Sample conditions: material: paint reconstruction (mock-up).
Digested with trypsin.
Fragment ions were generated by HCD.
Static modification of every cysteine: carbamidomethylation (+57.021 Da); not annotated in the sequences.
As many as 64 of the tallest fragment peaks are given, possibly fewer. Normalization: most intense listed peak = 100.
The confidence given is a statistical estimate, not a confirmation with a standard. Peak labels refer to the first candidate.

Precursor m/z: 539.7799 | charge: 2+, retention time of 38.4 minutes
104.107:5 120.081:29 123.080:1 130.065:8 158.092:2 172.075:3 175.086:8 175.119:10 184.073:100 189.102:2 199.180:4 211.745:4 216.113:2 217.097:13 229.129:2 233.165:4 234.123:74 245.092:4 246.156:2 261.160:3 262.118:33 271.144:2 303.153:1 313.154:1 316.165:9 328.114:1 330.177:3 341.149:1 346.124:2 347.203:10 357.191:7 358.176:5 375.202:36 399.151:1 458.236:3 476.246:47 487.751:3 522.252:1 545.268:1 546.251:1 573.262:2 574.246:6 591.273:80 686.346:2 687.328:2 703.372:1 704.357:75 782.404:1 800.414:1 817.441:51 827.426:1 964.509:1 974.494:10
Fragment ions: 175.119 y1; 246.156 y2; 347.203 y3; 476.246 y4; 591.273 y5; 704.357 y6; 817.441 y7; 964.509 y8; 262.118 b2; 375.202 b3; 158.092 y1-NH3; 229.129 y2-NH3; 330.177 y3-NH3; 458.236 y4-H2O; 573.262 y5-H2O; 574.246 y5-NH3; 686.346 y6-H2O; 687.328 y6-NH3; 800.414 y7-NH3; 245.092 b2-NH3; 357.191 b3-H2O; 358.176 b3-NH3; 234.123 a2; 233.165 internal-FL-CO; 261.160 internal-FL; 328.114 internal-N(deam)ET-H2O; 346.124 internal-N(deam)ET; 120.081 imm. F
Possible identities:
* NFLIN(deam)ETAR | 99%
Modified residues: deamidation on N5
Chemical formula: C47H75N13O16
Theoretical neutral mass: 1077.5455 Da
Error: -0.2 ppm
Bond coverage: 8 of 8
Precursor neutral mass: 1077.545 Da
Order taken from the database: none